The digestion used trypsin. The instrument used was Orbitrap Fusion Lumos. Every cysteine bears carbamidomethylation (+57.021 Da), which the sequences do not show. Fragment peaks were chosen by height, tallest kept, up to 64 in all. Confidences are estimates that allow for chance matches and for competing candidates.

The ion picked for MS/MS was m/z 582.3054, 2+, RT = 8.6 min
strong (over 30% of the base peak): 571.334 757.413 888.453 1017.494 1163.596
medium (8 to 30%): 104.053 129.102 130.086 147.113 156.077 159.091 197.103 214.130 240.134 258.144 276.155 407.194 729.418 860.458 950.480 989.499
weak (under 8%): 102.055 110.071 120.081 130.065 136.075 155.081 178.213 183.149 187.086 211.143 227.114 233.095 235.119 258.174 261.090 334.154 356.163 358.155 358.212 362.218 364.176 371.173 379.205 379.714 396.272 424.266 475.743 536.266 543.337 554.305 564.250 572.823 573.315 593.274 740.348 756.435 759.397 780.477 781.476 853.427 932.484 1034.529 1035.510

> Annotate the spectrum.
147.11: y1 +K
276.16: y2 +E
407.19: y3 +M
593.27: y4 +W
740.35: y5 +F
853.43: y6 +I
950.48: y7 +P
475.74: y7^2
214.13: b2 +GR
424.27: b4 +PI
571.33: b5 +F
757.41: b6 +W
888.45: b7 +M
1017.49: b8 +E
129.10: y1-H2O
130.09: y1-NH3
258.14: y2-H2O
197.10: b2-NH3
554.31: b5-NH3
396.27: a4
543.34: a5
729.42: a6
860.46: a7
989.50: a8
1163.60: precursor
183.15: PI-CO internal
211.14: PI internal
233.10: ME-CO internal
261.09: ME internal
334.15: FW internal
358.21: PIF internal
102.06: immonium E
104.05: immonium M
120.08: immonium F
159.09: immonium W

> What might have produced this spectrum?
GRPIFWMEK - 99%